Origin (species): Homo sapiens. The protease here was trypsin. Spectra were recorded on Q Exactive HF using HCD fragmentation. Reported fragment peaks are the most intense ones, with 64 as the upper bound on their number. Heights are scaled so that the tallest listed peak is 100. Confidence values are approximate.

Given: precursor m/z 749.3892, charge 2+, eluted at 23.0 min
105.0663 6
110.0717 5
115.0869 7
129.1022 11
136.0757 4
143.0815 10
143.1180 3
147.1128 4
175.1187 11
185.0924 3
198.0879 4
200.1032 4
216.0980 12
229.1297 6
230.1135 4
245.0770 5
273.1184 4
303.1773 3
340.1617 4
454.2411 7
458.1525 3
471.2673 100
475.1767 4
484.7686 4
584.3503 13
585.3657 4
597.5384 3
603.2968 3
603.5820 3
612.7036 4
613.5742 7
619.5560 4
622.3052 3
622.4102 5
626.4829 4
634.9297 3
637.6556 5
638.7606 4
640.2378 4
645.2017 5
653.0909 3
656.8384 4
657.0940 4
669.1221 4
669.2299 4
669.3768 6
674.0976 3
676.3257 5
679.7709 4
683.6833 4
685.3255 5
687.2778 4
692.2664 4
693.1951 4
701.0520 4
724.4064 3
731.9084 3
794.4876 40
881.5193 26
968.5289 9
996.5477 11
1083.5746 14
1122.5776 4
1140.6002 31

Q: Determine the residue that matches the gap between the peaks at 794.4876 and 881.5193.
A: A difference of 87.0317 is observed; it matches serine (S), residue mass 87.0320.

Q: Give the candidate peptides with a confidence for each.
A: AASQGSDSPLLPAQR
Confidence: 0.99

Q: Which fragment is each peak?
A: [(115.0869, "a2"), (143.0815, "b2"), (175.1187, "y1"), (185.0924, "internal SP"), (198.0879, "internal SQ-H2O"), (200.1032, "internal AQ"), (216.0980, "internal SQ"), (230.1135, "b3"), (273.1184, "internal SQG"), (303.1773, "y2"), (340.1617, "b4-H2O"), (454.2411, "y4-NH3"), (471.2673, "y4"), (584.3503, "y5"), (794.4876, "y7"), (881.5193, "y8"), (996.5477, "y9"), (1083.5746, "y10"), (1140.6002, "y11")]

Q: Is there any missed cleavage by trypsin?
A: No missed sites.

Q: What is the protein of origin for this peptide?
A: SH3 and PX domain-containing protein 2A (SH3PXD2A, Q5TCZ1), residues 1036 to 1050.

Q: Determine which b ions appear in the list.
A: b2 and b3.